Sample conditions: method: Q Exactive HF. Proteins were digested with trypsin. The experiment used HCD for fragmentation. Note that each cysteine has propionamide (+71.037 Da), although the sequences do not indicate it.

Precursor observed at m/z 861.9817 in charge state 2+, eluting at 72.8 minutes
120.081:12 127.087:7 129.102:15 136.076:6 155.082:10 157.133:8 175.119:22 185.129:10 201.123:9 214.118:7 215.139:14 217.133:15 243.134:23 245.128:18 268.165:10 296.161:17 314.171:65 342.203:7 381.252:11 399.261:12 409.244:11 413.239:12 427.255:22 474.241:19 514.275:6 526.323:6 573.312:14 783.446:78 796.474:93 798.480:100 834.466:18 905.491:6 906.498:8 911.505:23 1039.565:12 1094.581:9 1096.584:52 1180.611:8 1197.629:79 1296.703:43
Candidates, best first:
1) ELAIVTGQQPIVNNAR (99%)
Formula: C74H127N23O24; Monoisotopic mass: 1721.9424 Da; Precursor error: +3.7 ppm; Explained intensity: 60%; Bond coverage: 11 of 15; Source protein: Large ribosomal subunit protein uL5c (rpl5, R9ZS03); Protein positions: 57-72; Observed mass: 1721.949 Da; Residues the ladder does not order: E1-L2, P10-I11, N13-A15
Explained peaks: 157.13 [internal-LA-CO], 175.12 [y1], 185.13 [internal-LA], 201.12 [internal-VT], 214.12 [internal-VN], 215.14 [a2], 243.13 [b2], 296.16 [b3-H2O], 314.17 [b3], 399.26 [a4], 409.24 [b4-H2O], 427.26 [b4], 474.24 [y4], 526.32 [b5], 573.31 [y5], 783.45 [y7], 911.51 [y8], 1039.57 [y9], 1096.58 [y10], 1180.61 [y11-NH3], 1197.63 [y11], 1296.70 [y12]